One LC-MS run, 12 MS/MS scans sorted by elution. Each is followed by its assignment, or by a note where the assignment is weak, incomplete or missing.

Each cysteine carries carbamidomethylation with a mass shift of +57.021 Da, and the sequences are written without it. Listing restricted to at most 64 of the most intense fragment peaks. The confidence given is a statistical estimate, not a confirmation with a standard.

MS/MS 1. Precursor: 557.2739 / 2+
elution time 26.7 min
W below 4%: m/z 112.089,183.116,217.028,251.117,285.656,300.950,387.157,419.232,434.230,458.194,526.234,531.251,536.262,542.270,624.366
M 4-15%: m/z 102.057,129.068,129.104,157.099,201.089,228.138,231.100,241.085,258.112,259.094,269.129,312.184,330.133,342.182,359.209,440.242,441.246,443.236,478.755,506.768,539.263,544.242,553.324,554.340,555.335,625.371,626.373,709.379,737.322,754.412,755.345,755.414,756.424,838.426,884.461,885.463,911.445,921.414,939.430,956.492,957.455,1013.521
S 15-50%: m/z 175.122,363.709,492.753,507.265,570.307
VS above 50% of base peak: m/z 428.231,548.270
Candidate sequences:
1. EEERPNPSR | 99%
Share of listed intensity explained: 61%
Bonds covered: 6 of 8
Species: Carnobacterium divergens
Assignments: 102.057 is a1, 112.089 is imm. R-NH3, 175.122 is y1, 231.100 is a2, 241.085 is b2-H2O, 259.094 is b2, 285.656 is y5(2+), 342.182 is y3-NH3, 359.209 is y3, 363.709 is y6(2+), 428.231 is y7(2+), 492.753 is y8(2+), 526.234 is b4-H2O, 544.242 is b4, 548.270 is prec-H2O(2+), 570.307 is y5, 709.379 is y6-NH3, 755.345 is b6, 838.426 is y7-NH3, 921.414 is b8-H2O, 939.430 is b8

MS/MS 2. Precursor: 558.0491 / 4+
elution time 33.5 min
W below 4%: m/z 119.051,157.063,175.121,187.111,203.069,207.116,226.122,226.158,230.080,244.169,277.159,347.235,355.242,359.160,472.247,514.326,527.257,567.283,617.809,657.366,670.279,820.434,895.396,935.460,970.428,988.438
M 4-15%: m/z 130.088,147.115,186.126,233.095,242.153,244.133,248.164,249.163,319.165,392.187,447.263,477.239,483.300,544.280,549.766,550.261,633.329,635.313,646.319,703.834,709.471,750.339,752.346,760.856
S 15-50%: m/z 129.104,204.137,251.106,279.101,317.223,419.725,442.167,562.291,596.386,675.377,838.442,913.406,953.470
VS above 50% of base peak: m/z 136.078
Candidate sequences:
1. KPTVGLLNN[Deamidated]GTEENKGNDVTK | 90%
Share of listed intensity explained: 18%
Bonds covered: 12 of 20
Species: Carnobacterium divergens
Assignments: 129.104 is y1-H2O, 130.088 is y1-NH3, 147.115 is y1, 226.158 is b2, 242.153 is b5(2+), 248.164 is y2, 347.235 is y3, 355.242 is b7(2+), 483.300 is b5, 567.283 is y10(2+), 596.386 is b6, 617.809 is y11(2+), 633.329 is y6, 646.319 is y12(2+), 703.834 is y13(2+), 709.471 is b7, 752.346 is y14-NH3(2+), 760.856 is y14(2+)

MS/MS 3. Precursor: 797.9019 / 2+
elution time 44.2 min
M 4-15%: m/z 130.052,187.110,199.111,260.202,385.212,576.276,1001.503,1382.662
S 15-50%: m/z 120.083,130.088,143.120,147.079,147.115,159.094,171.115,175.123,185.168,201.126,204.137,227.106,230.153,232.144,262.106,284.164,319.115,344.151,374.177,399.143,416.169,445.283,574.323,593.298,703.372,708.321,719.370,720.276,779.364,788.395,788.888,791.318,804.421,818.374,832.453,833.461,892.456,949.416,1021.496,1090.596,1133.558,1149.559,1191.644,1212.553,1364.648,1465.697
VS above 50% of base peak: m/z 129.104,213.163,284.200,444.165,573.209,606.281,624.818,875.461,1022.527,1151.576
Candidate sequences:
1. KTSQQELADMMVGR selected as M+1 | 98%
Share of listed intensity explained: 18%
Bonds covered: 10 of 13
Assignments: 175.123 is y1, 230.153 is b2, 232.144 is y2, 576.276 is y5-NH3, 593.298 is y5, 708.321 is y6, 779.364 is y7, 788.395 is prec-H2O(2+), 788.888 is prec-NH3(2+), 892.456 is y8, 1001.503 is b9, 1021.496 is y9, 1149.559 is y10, 1364.648 is y12, 1465.697 is y13

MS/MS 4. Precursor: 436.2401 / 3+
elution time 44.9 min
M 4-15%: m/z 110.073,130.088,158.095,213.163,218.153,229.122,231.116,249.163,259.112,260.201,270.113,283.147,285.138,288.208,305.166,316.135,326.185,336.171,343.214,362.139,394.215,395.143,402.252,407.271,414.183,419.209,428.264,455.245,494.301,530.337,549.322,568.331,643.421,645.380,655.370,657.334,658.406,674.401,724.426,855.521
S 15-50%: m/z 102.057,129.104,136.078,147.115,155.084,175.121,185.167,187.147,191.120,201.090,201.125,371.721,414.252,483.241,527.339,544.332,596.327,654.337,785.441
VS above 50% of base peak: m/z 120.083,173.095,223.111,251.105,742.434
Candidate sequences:
1. AESYIPTHFLK selected as M+1 | 99%
Share of listed intensity explained: 63%
Bonds covered: 8 of 10
Species: Carnobacterium divergens
Assignments: 102.057 is imm. E, 110.073 is imm. H, 120.083 is imm. F, 129.104 is y1-H2O, 130.088 is y1-NH3, 136.078 is imm. Y, 147.115 is y1, 173.095 is a2, 201.090 is b2, 223.111 is internal-SY-CO, 251.105 is internal-SY, 260.201 is y2, 270.113 is b3-H2O, 285.138 is internal-HF, 336.171 is internal-PTH, 371.721 is y6(2+), 407.271 is y3, 428.264 is y7(2+), 483.241 is internal-PTHF, 544.332 is y4, 596.327 is internal-PTHFL, 645.380 is y5, 724.426 is y6-H2O, 742.434 is y6, 855.521 is y7

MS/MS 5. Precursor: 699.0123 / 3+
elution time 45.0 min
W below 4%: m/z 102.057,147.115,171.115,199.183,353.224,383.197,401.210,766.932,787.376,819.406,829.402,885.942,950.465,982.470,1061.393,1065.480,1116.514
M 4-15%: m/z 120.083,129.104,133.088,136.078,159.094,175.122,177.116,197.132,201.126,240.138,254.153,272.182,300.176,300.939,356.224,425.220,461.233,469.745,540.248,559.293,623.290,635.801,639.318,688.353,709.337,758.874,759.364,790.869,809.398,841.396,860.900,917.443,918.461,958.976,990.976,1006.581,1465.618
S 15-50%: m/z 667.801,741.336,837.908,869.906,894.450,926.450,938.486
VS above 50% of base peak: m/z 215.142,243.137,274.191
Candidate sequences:
1. IEIGTVFPNNRDDSM[Oxidation]DVR selected as M+1 | 99%
Share of listed intensity explained: 74%
Bonds covered: 10 of 17
Species: Carnobacterium divergens
Assignments: 102.057 is imm. E, 120.083 is imm. F, 171.115 is internal-IG, 175.122 is y1, 201.126 is internal-TV, 215.142 is a2, 243.137 is b2, 274.191 is y2, 356.224 is b3, 401.210 is internal-EIGT, 559.293 is y5-CH4SO, 623.290 is y5, 635.801 is y11-CH4SO(2+), 667.801 is y11(2+), 709.337 is y12-CH4SO(2+), 741.336 is y12(2+), 758.874 is y13-CH4SO(2+), 790.869 is y13(2+), 809.398 is y14-CH4SO(2+), 837.908 is y15-CH4SO(2+), 841.396 is y14(2+), 860.900 is y15-H2O(2+), 869.906 is y15(2+), 894.450 is y16-CH4SO(2+), 917.443 is y16-H2O(2+), 926.450 is y16(2+), 958.976 is y17-CH4SO(2+), 990.976 is y17(2+)

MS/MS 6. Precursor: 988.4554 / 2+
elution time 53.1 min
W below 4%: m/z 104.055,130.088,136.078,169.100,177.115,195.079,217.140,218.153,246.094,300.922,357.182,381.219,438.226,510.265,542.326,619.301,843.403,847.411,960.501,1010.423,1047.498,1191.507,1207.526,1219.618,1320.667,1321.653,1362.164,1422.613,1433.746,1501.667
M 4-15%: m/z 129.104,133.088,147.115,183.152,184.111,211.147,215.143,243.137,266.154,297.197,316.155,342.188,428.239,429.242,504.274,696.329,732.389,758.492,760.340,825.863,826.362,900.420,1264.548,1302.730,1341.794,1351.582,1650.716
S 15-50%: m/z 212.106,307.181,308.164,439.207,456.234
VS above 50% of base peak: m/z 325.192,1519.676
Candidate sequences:
1. NPIMPASGCFGFGEEYAK selected as M+1 | 99%
Share of listed intensity explained: 77%
Bonds covered: 15 of 17
Assignments: 104.055 is imm. M, 129.104 is y1-H2O, 130.088 is y1-NH3, 136.078 is imm. Y, 147.115 is y1, 169.100 is internal-PA, 183.152 is internal-PI-CO, 184.111 is a2, 195.079 is b2-NH3, 211.147 is internal-PI, 212.106 is b2, 218.153 is y2, 297.197 is a3, 307.181 is b3-H2O, 308.164 is b3-NH3, 325.192 is b3, 342.188 is internal-PIM, 381.219 is y3, 428.239 is a4, 438.226 is b4-H2O, 439.207 is b4-NH3, 456.234 is b4, 510.265 is y4, 696.329 is y6, 760.340 is y14(2+), 825.863 is y15(2+), 826.362 is y15(2+) isotope, 843.403 is y7, 900.420 is y8, 1047.498 is y9, 1207.526 is y10, 1264.548 is y11, 1351.582 is y12, 1422.613 is y13, 1501.667 is y14-H2O, 1519.676 is y14, 1650.716 is y15

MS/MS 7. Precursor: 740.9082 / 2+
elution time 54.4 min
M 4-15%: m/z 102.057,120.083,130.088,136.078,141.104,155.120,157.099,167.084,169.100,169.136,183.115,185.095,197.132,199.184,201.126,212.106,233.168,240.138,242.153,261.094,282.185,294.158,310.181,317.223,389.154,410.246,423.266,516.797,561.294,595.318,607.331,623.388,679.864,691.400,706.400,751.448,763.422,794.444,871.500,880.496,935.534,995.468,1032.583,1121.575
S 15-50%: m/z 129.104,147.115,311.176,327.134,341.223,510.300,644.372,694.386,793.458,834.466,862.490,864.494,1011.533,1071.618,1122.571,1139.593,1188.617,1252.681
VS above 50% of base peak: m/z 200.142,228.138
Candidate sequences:
1. NLIQMEQISLYK selected as M+1 | 99%
Share of listed intensity explained: 52%
Bonds covered: 10 of 11
Species: Carnobacterium divergens
Assignments: 102.057 is imm. E, 129.104 is y1-H2O, 130.088 is y1-NH3, 136.078 is imm. Y, 147.115 is y1, 183.115 is internal-IS-H2O, 200.142 is a2, 201.126 is internal-IS, 228.138 is b2, 242.153 is internal-IQ, 261.094 is internal-ME, 310.181 is y2, 341.223 is b3, 389.154 is internal-QME, 423.266 is y3, 510.300 is y4, 561.294 is y9-H2O(2+), 623.388 is y5, 751.448 is y6, 880.496 is y7, 1011.533 is y8, 1121.575 is y9-H2O, 1122.571 is y9-NH3, 1139.593 is y9, 1252.681 is y10

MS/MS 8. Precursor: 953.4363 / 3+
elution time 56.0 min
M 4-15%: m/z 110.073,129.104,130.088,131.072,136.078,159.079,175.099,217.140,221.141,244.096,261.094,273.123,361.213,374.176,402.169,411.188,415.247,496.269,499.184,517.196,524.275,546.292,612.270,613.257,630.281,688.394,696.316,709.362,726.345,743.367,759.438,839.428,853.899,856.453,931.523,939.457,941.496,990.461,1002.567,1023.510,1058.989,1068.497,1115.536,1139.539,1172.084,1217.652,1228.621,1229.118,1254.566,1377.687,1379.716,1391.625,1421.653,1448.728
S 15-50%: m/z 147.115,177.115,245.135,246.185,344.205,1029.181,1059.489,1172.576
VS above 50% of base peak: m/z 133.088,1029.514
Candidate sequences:
1. KNGDLNWLYQTENDGDN[Deamidated]GYYAFMK selected as M+1 | 25%
2. KNGDLNWLYQTENDGDNGYYAFMK selected as M+2 | 10%
3. KNGDLNWLYQTEN[Deamidated]DGDNGYYAFMK selected as M+1 | 10%
Assignments (top candidate): 130.088 is y1-NH3, 136.078 is imm. Y, 147.115 is y1, 496.269 is y4, 941.496 is b8

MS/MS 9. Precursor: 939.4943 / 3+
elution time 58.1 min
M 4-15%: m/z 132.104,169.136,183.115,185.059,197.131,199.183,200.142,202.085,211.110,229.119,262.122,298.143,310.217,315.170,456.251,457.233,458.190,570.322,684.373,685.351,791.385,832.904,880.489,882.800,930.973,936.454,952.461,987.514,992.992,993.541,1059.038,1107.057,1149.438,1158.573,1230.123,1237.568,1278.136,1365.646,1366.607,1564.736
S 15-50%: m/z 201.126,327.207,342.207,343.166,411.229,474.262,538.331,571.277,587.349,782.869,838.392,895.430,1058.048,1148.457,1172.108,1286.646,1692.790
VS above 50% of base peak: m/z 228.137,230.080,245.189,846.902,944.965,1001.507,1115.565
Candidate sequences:
1. LNVYGGTEHEHQAQQPVLLDINN[Deamidated]LI | 80%
2. LNVYGGTEHEHQAQQPVLLDIN[Deamidated]NLI | 20%
Species: Carnobacterium divergens
Assignments (top candidate): 132.104 is y1, 169.136 is internal-PV-CO, 197.131 is internal-PV, 200.142 is a2, 201.126 is internal-LD-CO, 202.085 is internal-NN[Deamidated]-CO, 211.110 is b2-NH3, 228.137 is b2, 229.119 is internal-LD, 230.080 is internal-NN[Deamidated], 245.189 is y2, 310.217 is internal-PVL, 327.207 is b3, 342.207 is y3-H2O, 343.166 is internal-DIN, 456.251 is y4-H2O, 457.233 is y4-NH3, 474.262 is y4, 538.331 is internal-PVLLD, 570.322 is y5-NH3, 587.349 is y5, 684.373 is y6-H2O, 685.351 is y6-NH3, 782.869 is b14(2+), 838.392 is b15-NH3(2+), 846.902 is b15(2+), 895.430 is b16(2+), 936.454 is b17-NH3(2+), 944.965 is b17(2+), 992.992 is b18-NH3(2+), 1001.507 is b18(2+), 1058.048 is b19(2+), 1107.057 is b20-NH3(2+), 1115.565 is b20(2+), 1172.108 is b21(2+), 1237.568 is b11, 1278.136 is b23-NH3(2+), 1286.646 is b23(2+), 1365.646 is b12, 1564.736 is b14, 1692.790 is b15

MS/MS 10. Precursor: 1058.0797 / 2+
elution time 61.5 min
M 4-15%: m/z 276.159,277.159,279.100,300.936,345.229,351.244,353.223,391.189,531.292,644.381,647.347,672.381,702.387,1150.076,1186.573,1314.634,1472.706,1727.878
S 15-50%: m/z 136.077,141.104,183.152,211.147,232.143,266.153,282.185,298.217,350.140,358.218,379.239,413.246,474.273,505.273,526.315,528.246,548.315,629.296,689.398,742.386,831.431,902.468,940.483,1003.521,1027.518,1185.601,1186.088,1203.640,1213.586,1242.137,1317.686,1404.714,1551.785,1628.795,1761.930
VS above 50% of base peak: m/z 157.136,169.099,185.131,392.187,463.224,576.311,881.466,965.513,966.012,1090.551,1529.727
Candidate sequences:
1. AIPAPIFSNLSTAELDEIGR selected as M+1 | 99%
Share of listed intensity explained: 44%
Bonds covered: 15 of 19
Species: Carnobacterium divergens
Assignments: 157.136 is a2, 185.131 is b2, 232.143 is y2, 266.153 is internal-PAP, 282.185 is b3, 345.229 is y3, 353.223 is b4, 358.218 is internal-PIF, 379.239 is internal-IPAP, 474.273 is y4, 672.381 is internal-PIFSNL, 702.387 is y6, 831.431 is y7, 881.466 is y16(2+), 902.468 is y8, 965.513 is y18(2+), 966.012 is y18(2+) isotope, 1003.521 is y9, 1090.551 is y10, 1203.640 is y11, 1317.686 is y12, 1404.714 is y13, 1551.785 is y14, 1761.930 is y16

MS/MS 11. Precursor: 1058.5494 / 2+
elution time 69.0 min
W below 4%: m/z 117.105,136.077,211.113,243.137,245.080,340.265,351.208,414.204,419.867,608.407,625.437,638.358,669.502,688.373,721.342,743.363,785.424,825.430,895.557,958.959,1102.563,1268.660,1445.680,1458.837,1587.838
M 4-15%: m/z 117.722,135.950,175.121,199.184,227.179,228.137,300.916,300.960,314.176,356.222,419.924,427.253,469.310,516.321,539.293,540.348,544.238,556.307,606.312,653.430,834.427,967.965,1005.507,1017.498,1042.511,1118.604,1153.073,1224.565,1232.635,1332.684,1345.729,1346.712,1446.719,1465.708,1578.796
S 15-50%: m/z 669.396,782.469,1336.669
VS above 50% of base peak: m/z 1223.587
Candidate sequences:
1. VQGEDEILNLGYFVSTFGK | 90%
Share of listed intensity explained: 16%
Bonds covered: 12 of 18
Assignments: 136.077 is imm. Y, 211.113 is b2-NH3, 228.137 is b2, 351.208 is y3, 414.204 is b4, 539.293 is y5, 638.358 is y6, 785.424 is y7, 1005.507 is y9, 1118.604 is y10, 1232.635 is y11, 1345.729 is y12, 1458.837 is y13, 1587.838 is y14

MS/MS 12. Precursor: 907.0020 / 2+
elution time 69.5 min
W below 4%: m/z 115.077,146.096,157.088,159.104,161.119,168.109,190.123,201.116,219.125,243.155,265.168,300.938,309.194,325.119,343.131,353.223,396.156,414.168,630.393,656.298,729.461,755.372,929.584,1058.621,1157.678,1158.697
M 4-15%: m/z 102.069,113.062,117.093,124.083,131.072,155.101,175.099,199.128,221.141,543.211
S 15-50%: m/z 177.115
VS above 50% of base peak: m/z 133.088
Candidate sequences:
1. GN[Ammonia-loss]STAELVESLVQEIIK | 35%
Assignments: 325.119 is b4-H2O, 343.131 is b4, 396.156 is b5-H2O, 414.168 is b5, 543.211 is b6, 630.393 is y5, 656.298 is b7, 729.461 is y6, 755.372 is b8, 929.584 is y8, 1058.621 is y9, 1157.678 is y10

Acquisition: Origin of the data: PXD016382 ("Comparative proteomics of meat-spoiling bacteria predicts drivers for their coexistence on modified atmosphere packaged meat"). Experimental condition: material: bacterial cells; medium: meat simulation medium; time: exponential growth phase. The enzyme used for digestion was trypsin. Tandem mass spectra were obtained on Q Exactive HF-X by means of HCD fragmentation.